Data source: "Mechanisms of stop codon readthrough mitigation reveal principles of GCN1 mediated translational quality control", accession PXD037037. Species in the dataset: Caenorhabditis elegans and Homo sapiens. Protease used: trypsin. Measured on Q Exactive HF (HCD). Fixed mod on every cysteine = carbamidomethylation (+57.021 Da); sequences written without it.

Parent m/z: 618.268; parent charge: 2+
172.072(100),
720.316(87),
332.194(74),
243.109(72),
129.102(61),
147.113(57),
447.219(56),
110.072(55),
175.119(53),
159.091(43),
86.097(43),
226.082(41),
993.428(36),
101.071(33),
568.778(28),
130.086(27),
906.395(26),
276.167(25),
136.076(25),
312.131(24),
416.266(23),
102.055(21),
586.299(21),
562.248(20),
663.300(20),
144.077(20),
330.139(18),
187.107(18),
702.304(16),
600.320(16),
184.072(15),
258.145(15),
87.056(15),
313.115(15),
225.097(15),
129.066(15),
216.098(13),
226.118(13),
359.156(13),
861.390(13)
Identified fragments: y1+ at 147.113, y3+ at 332.194, y4+ at 447.219, y5+ at 562.248, y6+ at 663.300, y7+ at 720.316, y8+ at 906.395, y9+ at 993.428, b2+ at 172.072, b3+ at 243.109, b4+ at 330.139, y1-H2O+ at 129.102, y1-NH3+ at 130.086, y2-NH3+ at 258.145, y7-H2O+ at 702.304, b3-H2O+ at 225.097, b3-NH3+ at 226.082, b4-H2O+ at 312.131, b4-NH3+ at 313.115, a1+ at 87.056, a2+ at 144.077, internal-GA at 129.066, internal-GAS at 216.098, imm Q at 101.071, imm W at 159.091
Peptide candidates: {"NGASWGTDN[Deamidated]GQK": "secure"}
Modified residues: deamidation on N9
Molecular formula: C50H74N16O21
Calculated mass: 1234.5214 Da
Share of listed intensity explained: 71%
Bonds covered: 9 of 11
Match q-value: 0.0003
Source protein: VWFA domain-containing protein (kola-4, Q9XUT9)
Location: 402-413
Protein's organism: Caenorhabditis elegans